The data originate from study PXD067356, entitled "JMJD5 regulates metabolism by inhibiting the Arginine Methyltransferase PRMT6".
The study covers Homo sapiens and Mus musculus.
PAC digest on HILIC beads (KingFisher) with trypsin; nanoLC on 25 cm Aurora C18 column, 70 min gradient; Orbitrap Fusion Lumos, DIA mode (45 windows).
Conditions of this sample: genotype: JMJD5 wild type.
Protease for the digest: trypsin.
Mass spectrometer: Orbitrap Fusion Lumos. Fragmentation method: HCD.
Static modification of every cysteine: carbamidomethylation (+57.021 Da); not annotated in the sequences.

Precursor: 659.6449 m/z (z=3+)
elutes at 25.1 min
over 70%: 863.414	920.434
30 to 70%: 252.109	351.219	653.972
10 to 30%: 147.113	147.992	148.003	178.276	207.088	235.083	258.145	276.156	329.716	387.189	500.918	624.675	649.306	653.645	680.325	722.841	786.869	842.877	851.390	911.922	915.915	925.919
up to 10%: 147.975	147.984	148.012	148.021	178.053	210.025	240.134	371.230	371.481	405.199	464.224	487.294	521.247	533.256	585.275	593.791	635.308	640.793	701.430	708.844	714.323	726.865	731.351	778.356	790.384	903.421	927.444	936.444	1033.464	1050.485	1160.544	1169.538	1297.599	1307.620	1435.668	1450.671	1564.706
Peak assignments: y1 +K 147.11, y2 +E 276.16, y3 +E 405.20, y4 +Q 533.26, y5 +F 680.33, y7 +QQ 936.44, y8 +N 1050.49, y11++ +RFV 726.87, y14++ +GTD 863.41, y15++ +N 920.43, b2 +HN 252.11, b8 927.44, b8++ 464.22, b9++ +N 521.25, b10 +Q 1169.54, b10++ 585.28, b11 +Q 1297.60, b11++ 649.31, b12++ +F 722.84, b13++ +Q 786.87, b14++ +E 851.39, b15++ +E 915.92, y2-H2O 258.15, y3-H2O 387.19, y8-NH3 1033.46, y15-NH3++ 911.92, b2-NH3 235.08, b11-NH3++ 640.79, b12-NH3++ 714.32, b13-NH3++ 778.36, b14-NH3++ 842.88, precursor-H2O+++ 653.65, precursor-NH3+++ 653.97
Suggested sequence: HNGTDRFVNQQFQEEK
P(correct): 99%
Formula: C84H125N27O29 | Precursor mass error: -0.4 ppm | Explained intensity: 67% | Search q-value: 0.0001 | From protein: NEDD4-binding protein 2-like 2 (N4BP2L2, Q92802) | Taxon: Homo sapiens | Residues whose order the peaks leave open: G3-D5, R6-V8